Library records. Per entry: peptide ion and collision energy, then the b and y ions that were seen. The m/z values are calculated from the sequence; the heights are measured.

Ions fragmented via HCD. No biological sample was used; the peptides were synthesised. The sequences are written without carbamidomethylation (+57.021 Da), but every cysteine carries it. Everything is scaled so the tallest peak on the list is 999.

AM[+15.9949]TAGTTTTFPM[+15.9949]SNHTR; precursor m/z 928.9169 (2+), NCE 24
175.119|46 <y1>
219.080|62 <b2>
276.167|95 <y2>
320.127|107 <b3>
391.165|53 <b4>
413.226|48 <y3>
527.268|40 <y4>
549.234|33 <b6>
614.300|44 <y5>
650.281|36 <b7>
733.838|131 <y13^2+>
769.357|120 <y14^2+>
819.881|380 <y15^2+>
858.389|999 <y7>
999.445|46 <b10>
1005.457|314 <y8>
1106.505|303 <y9>
1207.552|313 <y10>
1308.600|303 <y11>
1409.648|56 <y12>
1466.669|199 <y13>
1638.754|41 <y15>

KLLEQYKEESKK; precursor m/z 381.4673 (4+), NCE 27
147.113|401 <y1>
181.624|847 <y3^2+>
242.186|192 <b2>
246.145|26 <y4^2+>
275.208|89 <y2>
304.499|66 <y7^3+>
310.666|19 <y5^2+>
347.185|33 <y8^3+>
355.270|378 <b3>
362.240|225 <y3>
374.714|306 <y6^2+>
427.894|256 <y10^3+>
456.245|877 <y7^2+>
459.586|101 <b11^3+>
465.589|303 <y11^3+>
484.313|283 <b4>
491.282|180 <y4>
516.790|66 <b8^2+>
520.275|331 <y8^2+>
581.311|83 <b9^2+>
584.796|999 <y9^2+>
612.372|50 <b5>
620.325|454 <y5>
624.827|24 <b10^2+>
641.338|744 <y10^2+>
748.420|124 <y6>
775.435|68 <b6>
911.483|85 <y7>

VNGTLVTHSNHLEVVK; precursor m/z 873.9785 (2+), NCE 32
147.113|155 <y1>
214.119|142 <b2>
246.181|227 <y2>
271.140|92 <b3>
345.250|174 <y3>
372.188|122 <b4>
474.292|152 <y4>
485.272|141 <b5>
531.788|50 <y9^2+>
580.794|208 <b11^2+>
582.312|88 <y10^2+>
584.340|41 <b6>
587.376|87 <y5>
631.846|73 <y11^2+>
637.336|162 <b12^2+>
685.388|25 <b7>
688.388|107 <y12^2+>
701.857|999 <b13^2+>
724.435|88 <y6>
738.912|62 <y13^2+>
751.392|445 <b14^2+>
767.423|155 <y14^2+>
800.926|111 <b15^2+>
822.447|49 <b8>
824.444|128 <y15^2+>
838.478|83 <y7>
909.479|36 <b9>
925.510|273 <y8>
1023.522|69 <b10>
1062.569|316 <y9>
1160.581|92 <b11>
1163.617|617 <y10>
1262.685|296 <y11>
1273.665|61 <b12>
1375.769|109 <y12>
1402.707|130 <b13>
1476.817|17 <y13>
1501.776|70 <b14>
1533.838|57 <y14>
1600.844|19 <b15>

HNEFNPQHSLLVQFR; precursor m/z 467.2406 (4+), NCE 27
175.119|107 <y1>
225.627|28 <y3^2+>
252.109|145 <b2>
275.161|58 <y4^2+>
322.187|318 <y2>
331.703|12 <y5^2+>
381.152|339 <b3>
408.900|71 <y10^3+>
450.246|999 <y3>
500.290|97 <y8^2+>
502.720|101 <b8^2+>
528.220|263 <b4>
546.236|348 <b9^2+>
549.314|481 <y4>
564.320|19 <y9^2+>
602.778|475 <b10^2+>
612.846|413 <y10^2+>
642.263|125 <b5>
659.320|488 <b11^2+>
662.398|155 <y5>
669.867|57 <y11^2+>
708.855|38 <b12^2+>
775.482|38 <y6>
862.515|99 <y7>
867.374|45 <b7>
999.573|91 <y8>

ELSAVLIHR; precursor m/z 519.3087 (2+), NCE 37
175.119|383 <y1>
243.134|164 <b2>
269.677|38 <y4^2+>
312.178|201 <y2>
319.211|66 <y5^2+>
330.166|52 <b3>
354.729|31 <y6^2+>
398.245|48 <y7^2+>
401.203|38 <b4>
425.262|472 <y3>
454.787|9 <y8^2+>
500.271|21 <b5>
538.346|924 <y4>
613.356|5 <b6>
637.414|521 <y5>
708.452|330 <y6>
795.484|999 <y7>
908.568|25 <y8>

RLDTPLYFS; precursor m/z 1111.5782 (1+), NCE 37
270.192|109 <b2>
385.219|999 <b3>
486.267|129 <b4>
696.404|47 <b6>
859.467|40 <b7>
1006.536|52 <b8>

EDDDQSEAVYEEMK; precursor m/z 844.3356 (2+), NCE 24
147.113|67 <y1>
245.077|51 <b2>
278.153|142 <y2>
407.196|205 <y3>
475.131|113 <b4>
536.238|317 <y4>
603.189|148 <b5>
690.221|62 <b6>
699.302|999 <y5>
798.370|355 <y6>
819.264|46 <b7>
869.407|642 <y7>
890.301|114 <b8>
989.369|133 <b9>
998.450|364 <y8>
1085.482|818 <y9>
1213.541|115 <y10>
1328.568|122 <y11>

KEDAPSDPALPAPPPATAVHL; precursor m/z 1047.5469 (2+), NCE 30
258.145|44 <b2>
269.161|565 <y2>
368.229|72 <y3>
373.172|72 <b3>
439.266|44 <y4>
444.209|180 <b4>
512.751|14 <b10^2+>
540.314|52 <y5>
541.262|15 <b5>
592.345|7 <y12^2+>
596.796|7 <b12^2+>
628.294|52 <b6>
645.322|23 <b13^2+>
676.390|12 <y14^2+>
693.849|14 <b14^2+>
708.404|82 <y7>
743.321|806 <b7>
805.457|190 <y8>
825.946|30 <y17^2+>
840.373|20 <b8>
861.465|29 <y18^2+>
863.936|26 <b18^2+>
902.509|999 <y9>
911.411|120 <b9>
913.470|23 <b19^2+>
973.547|59 <y10>
982.000|79 <b20^2+>
983.499|13 <y20^2+>
1024.495|486 <b10>
1070.599|582 <y11>
1121.547|23 <b11>
1183.683|54 <y12>
1192.584|257 <b12>
1289.637|19 <b13>
1351.773|234 <y14>
1650.885|18 <y17>

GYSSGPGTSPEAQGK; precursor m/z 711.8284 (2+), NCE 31
147.113|194 <y1>
204.134|278 <y2>
221.092|350 <b2>
308.124|193 <b3>
332.193|156 <y3>
403.230|205 <y4>
486.243|824 <y10^2+>
514.754|413 <y11^2+>
601.786|76 <y13^2+>
629.325|692 <y6>
683.318|75 <y14^2+>
716.357|579 <y7>
817.405|255 <y8>
874.427|259 <y9>
971.479|999 <y10>
1028.501|667 <y11>
1115.533|296 <y12>
1202.565|166 <y13>
1219.523|78 <b13>

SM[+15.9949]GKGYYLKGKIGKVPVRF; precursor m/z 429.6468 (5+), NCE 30
166.086|105 <y1>
235.075|33 <b2>
249.162|33 <y6^3+>
259.658|470 <y4^2+>
309.192|16 <y5^2+>
322.187|67 <y2>
401.750|10 <y7^2+>
410.268|11 <y11^3+>
421.256|199 <y3>
447.962|22 <y12^3+>
458.292|22 <y8^2+>
467.252|8 <b13^3+>
502.317|52 <y13^3+>
509.950|55 <b14^3+>
518.309|999 <y4>
542.973|16 <b15^3+>
550.851|71 <y10^2+>
575.679|52 <y15^3+>
608.346|9 <b17^3+>
614.898|68 <y11^2+>
617.377|66 <y5>
618.377|23 <y16^3+>
640.276|17 <b6>
671.440|21 <y12^2+>
745.472|8 <y6>
752.972|8 <y13^2+>
802.493|24 <y7>
803.339|12 <b7>
916.423|8 <b8>